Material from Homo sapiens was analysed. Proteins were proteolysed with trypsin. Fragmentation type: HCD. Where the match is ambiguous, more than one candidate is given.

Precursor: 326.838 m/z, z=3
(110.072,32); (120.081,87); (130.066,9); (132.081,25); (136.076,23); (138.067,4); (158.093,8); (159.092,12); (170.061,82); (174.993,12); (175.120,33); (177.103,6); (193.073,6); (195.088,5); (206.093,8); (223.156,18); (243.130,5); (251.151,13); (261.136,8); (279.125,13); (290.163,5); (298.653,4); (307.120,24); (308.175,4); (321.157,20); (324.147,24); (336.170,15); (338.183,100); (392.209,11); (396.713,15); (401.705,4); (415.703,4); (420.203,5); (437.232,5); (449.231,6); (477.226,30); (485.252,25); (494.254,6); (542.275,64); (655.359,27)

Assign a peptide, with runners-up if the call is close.
WHLGFYR
Confidence: 0.99
Alternative assignments: none in contention

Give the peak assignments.
imm H = 110.072, imm F = 120.081, imm Y = 136.076, y1-NH3 = 158.093, imm W = 159.092, y1 = 175.120, HL-CO internal = 223.156, y3^2 = 243.130, HL internal = 251.151, HLG internal = 308.175, b2 = 324.147, y2 = 338.183, y6^2 = 396.713, b3 = 437.232, y3 = 485.252, b4 = 494.254, y4 = 542.275, y5 = 655.359

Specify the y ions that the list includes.
y1, y2, y3, y4, y5 and y6.

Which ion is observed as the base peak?
m/z: 338.183 | Ion: y2 | Description: the last 2 residues (YR), charge 1+

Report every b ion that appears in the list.
b2, b3 and b4.